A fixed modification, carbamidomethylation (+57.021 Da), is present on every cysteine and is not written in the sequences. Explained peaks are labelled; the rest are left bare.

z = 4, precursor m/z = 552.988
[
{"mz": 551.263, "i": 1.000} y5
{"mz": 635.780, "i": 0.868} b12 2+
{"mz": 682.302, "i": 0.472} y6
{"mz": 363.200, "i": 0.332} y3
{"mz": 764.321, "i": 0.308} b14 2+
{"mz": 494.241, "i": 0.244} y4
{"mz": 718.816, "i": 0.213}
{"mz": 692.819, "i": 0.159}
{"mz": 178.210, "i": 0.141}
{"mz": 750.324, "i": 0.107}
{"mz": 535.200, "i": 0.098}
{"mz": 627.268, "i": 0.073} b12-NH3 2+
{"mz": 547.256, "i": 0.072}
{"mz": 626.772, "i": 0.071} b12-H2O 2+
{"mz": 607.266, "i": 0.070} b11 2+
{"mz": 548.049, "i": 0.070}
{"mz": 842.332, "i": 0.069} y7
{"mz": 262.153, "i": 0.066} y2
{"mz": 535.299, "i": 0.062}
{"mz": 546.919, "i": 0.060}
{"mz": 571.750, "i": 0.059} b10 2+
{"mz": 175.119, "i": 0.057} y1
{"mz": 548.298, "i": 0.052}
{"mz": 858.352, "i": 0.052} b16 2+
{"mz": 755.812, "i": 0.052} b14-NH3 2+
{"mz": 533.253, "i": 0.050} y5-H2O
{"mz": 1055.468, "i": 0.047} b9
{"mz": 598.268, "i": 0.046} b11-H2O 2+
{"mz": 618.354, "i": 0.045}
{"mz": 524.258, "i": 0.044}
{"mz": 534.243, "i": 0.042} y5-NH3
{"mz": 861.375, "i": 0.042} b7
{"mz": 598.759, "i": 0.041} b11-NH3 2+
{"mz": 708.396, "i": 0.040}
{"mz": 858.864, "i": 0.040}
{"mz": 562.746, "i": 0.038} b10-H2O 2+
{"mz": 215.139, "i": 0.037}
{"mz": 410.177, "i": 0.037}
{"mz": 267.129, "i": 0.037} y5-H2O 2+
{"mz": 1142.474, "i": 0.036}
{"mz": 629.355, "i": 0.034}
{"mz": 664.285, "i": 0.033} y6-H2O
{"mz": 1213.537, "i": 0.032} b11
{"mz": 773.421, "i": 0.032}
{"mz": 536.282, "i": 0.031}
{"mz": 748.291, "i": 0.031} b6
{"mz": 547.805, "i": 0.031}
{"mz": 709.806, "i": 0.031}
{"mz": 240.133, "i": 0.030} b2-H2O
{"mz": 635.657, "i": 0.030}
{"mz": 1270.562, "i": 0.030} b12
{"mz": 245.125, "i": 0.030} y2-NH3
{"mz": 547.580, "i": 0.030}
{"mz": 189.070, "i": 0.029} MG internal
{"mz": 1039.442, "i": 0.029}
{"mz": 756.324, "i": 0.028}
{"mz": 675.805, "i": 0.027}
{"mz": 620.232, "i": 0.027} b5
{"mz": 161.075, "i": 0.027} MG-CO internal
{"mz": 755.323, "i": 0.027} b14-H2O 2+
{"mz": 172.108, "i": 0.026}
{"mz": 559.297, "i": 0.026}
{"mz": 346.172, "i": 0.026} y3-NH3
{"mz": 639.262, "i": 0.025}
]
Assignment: KEDSCQLGHSAGPCMGMTSR
Confidence: firm, 99%
Formula: C85H141N29O32S4
Bonds covered: 14 of 19
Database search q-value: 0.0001
Measured neutral mass: 2207.923 Da
Order not fixed by the main ion series: K1-C5, G8-H9

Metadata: The material is from Macaca mulatta. The sample: material: depleted plasma; health: cortical injury of primary motor cortex; time: 14 days after injury (before second infusion). The proteins had been digested by trypsin. Precursors were fragmented using HCD; instrument: Orbitrap Fusion Lumos.